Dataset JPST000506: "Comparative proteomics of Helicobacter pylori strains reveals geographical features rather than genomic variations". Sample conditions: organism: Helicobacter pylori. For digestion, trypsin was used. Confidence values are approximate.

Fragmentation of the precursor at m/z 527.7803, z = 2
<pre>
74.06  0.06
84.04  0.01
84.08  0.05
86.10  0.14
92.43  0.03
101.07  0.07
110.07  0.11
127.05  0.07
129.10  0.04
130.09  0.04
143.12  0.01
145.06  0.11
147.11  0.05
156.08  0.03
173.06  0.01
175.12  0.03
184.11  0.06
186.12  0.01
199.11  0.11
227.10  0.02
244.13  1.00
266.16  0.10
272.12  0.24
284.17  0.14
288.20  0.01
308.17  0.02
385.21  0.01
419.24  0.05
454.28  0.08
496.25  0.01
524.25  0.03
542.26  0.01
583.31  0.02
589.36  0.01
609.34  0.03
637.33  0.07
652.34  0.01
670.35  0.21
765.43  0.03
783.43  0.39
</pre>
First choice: (+57.02)-DVLSEGLHK
Estimated probability: 75%
Other candidates: D(+57.02)VLSEGLHK, 15%
Protein: Tumor necrosis factor alpha-inducing protein (AA977_02720, A0A1A9HEG3)
Observed mass: 1053.546 Da
Explained peaks, taking the likeliest candidate: 84.04 is imm E-H2O | 84.08 is imm K-NH3 | 86.10 is imm L/I | 110.07 is imm H | 129.10 is y1-H2O | 130.09 is y1-NH3 | 145.06 is a1 | 147.11 is y1 | 173.06 is b1 | 244.13 is a2 | 266.16 is y2-H2O | 272.12 is b2 | 284.17 is y2 | 308.17 is int. GLH | 385.21 is b3 | 454.28 is y4 | 583.31 is y5 | 652.34 is y6-H2O | 670.35 is y6 | 765.43 is y7-H2O | 783.43 is y7